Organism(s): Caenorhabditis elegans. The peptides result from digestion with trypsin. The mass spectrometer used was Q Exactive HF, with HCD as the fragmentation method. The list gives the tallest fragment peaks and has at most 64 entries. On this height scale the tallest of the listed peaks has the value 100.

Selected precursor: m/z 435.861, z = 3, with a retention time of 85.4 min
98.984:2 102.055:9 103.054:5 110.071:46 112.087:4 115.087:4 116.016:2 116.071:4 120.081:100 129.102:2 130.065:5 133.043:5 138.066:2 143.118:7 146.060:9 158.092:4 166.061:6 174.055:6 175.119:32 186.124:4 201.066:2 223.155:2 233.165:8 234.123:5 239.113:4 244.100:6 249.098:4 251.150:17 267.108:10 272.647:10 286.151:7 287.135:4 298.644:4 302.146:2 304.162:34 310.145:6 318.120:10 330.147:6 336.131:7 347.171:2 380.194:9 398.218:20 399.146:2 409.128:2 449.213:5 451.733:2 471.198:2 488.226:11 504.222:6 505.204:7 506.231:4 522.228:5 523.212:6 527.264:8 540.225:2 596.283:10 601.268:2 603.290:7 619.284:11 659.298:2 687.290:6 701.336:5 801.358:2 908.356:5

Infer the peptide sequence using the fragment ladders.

Taking the precursor at m/z 435.861 with its charge of 3+, we get a neutral mass of 1304.561 Da.

Stepping through the y ions from the C-terminus, beginning from water plus a proton (19.018):
y1 175.119: +156.101 = R
y2 304.162: +129.043 = E
y ion 522.228: +218.066 = a gap consistent with A + M(+15.99), or M + S
y ion 619.284: +97.056 = P
y ion 908.356: +289.072 = a gap consistent with C(+57.02) + E
Delta (MH+ - last y): 397.21 = a gap, left open

From the N-terminus, the b series, with one proton (1.007) as its origin:
b ion 398.218: +397.211 = a gap, left open
b ion 527.264: +129.046 = E
b ion 687.290: +160.026 = C(+57.02)

Putting the steps together: (397.211 Da)EC(cam)P(218.066 Da)ER. This is not a full sequence.

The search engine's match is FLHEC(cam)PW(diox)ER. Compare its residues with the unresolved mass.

397.211 Da is FLH, whose residues add up to 397.211.
218.066 Da is W(diox), whose residues add up to 218.069.
The whole peptide comes to 1304.561 Da, against 1304.561 measured.

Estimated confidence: fairly confident
Ions assigned: 102.055 is Imm-E | 110.071 is Imm-H | 112.087 is Imm-R-NH3 | 120.081 is Imm-F | 133.043 is Imm-C(cam) | 158.092 is y1-NH3 | 175.119 is y1 | 223.155 is internal-LH-CO | 233.165 is a2 | 239.113 is internal-HE-CO | 249.098 is internal-HE-H2O | 251.150 is internal-LH | 267.108 is internal-HE | 286.151 is y2-H2O | 287.135 is y2-NH3 | 304.162 is y2 | 310.145 is y4 2+ | 380.194 is internal-LHE | 398.218 is b3 | 504.222 is y3-H2O | 505.204 is y3-NH3 | 522.228 is y3 | 523.212 is y7 2+ | 527.264 is b4 | 540.225 is internal-LHEC(cam) | 601.268 is y4-H2O | 619.284 is y4 | 659.298 is a5 | 687.290 is b5 | 908.356 is y6